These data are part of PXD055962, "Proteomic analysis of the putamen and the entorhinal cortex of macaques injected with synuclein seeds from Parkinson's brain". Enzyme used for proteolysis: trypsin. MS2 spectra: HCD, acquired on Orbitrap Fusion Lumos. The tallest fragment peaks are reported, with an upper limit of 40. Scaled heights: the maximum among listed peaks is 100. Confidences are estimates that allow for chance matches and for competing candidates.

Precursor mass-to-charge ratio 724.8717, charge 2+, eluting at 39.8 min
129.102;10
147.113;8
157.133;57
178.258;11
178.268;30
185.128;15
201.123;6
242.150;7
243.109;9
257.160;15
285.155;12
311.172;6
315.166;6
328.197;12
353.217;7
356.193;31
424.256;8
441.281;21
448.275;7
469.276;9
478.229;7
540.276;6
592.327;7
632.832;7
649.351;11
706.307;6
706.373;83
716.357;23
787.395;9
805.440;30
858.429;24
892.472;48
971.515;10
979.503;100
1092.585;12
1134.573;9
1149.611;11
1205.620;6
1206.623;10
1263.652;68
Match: SGVAYIAAPAGSAADK [probable]
Modified residues: none
Theoretical neutral mass: 1447.7307 Da
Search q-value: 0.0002
Protein: Bifunctional purine biosynthesis protein ATIC (ATIC, A0A096NWB8)
Location: 554-569
Residues whose order the peaks leave open: S1-V3, P9-D15
Fragment annotation: 129.102 (y1-H2O+), 147.113 (y1+), 315.166 (b4+), 478.229 (b5+), 716.357 (y8+), 787.395 (y9+), 858.429 (y10+), 971.515 (y11+), 1134.573 (y12+), 1205.620 (y13+)
Likely co-fragmented peptide: AIGGGLSSVGGGSSTIK (2+, m/z 724.39): 185.128 (b2+), 242.150 (b3+), 356.193 (b5+), 448.275 (y4+), 469.276 (b6+), 592.327 (y6+), 649.351 (y7+), 706.373 (y8+), 805.440 (y9+), 892.472 (y10+), 979.503 (y11+), 1092.585 (y12+), 1149.611 (y13+), 1263.652 (y15+)